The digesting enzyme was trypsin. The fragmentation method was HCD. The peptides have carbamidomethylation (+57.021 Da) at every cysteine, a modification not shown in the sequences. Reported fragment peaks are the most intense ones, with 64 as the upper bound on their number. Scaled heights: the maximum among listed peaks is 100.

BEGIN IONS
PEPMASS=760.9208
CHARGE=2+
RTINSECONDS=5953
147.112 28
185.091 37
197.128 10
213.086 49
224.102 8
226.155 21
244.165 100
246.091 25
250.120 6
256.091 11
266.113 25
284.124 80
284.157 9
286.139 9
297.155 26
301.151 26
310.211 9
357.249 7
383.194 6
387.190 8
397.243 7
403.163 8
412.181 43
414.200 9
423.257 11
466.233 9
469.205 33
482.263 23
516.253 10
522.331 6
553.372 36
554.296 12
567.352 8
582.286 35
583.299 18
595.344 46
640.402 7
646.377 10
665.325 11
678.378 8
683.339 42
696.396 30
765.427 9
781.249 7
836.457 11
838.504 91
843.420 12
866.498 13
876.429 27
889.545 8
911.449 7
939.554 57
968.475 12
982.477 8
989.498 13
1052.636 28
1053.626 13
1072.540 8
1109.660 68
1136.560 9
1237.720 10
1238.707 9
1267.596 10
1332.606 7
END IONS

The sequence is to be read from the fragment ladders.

The neutral mass is 1519.827 Da for the 2+ precursor at m/z 760.9208.

Beginning at water plus a proton (19.018), read the y ions from the C-terminus:
y1 147.112: +128.094 = K
y2 244.165: +97.053 = P
y3 357.249: +113.084 = L/I
y5 553.372: +196.123 = perhaps P + V (order unknown)
y6 640.402: +87.030 = S
y8 838.504: +198.102 = perhaps P + T (order unknown)
y9 939.554: +101.050 = T
y10 1052.636: +113.082 = L/I
y11 1109.660: +57.024 = G
y12 1237.720: +128.060 = Q
From the last y ion to the whole peptide (MH+): 283.11 = perhaps P + W (order unknown)

Start at 1.007 (a proton) and follow the b series from the N-terminus:
b2 213.086: +212.079 = perhaps D + P (order unknown)
b3 284.124: +71.038 = A
b4 412.181: +128.057 = Q
b5 469.205: +57.024 = G
b6 582.286: +113.081 = L/I
b7 683.339: +101.053 = T
b? 968.475: +285.136 = perhaps E + R, or V + W (order unknown)

These steps get as far as [gap 212.079]AQGLT[gap 198.102]S[gap 196.123]LPK, leaving the gaps open. Mass does not tell L from I, so L stands for either.

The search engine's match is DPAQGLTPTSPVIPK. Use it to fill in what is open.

DP accounts for the 212.079 gap (calc. 212.080).
PT accounts for the 198.102 gap (calc. 198.100).
PV accounts for the 196.123 gap (calc. 196.121).
The peptide's calculated mass is 1519.825 Da.

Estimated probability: 0.99
Marked peaks: y1 147.11; a2 185.09; internal PV 197.13; b2 213.09; y2-H2O 226.16; y2 244.17; b3-H2O 266.11; b3 284.12; internal PTS 286.14; internal PAQ 297.16; internal PVI 310.21; y3 357.25; internal PTSP 383.19; internal TPTS 387.19; internal SPVI 397.24; b4 412.18; b5 469.21; internal PTSPV 482.26; y5 553.37; a6 554.30; b6 582.29; internal PTSPVI 595.34; y6 640.40; y13-NH3^2 646.38; b7-H2O 665.33; b7 683.34; y8 838.50; y9 939.55; b10 968.48; y10 1052.64; y11 1109.66; y12 1237.72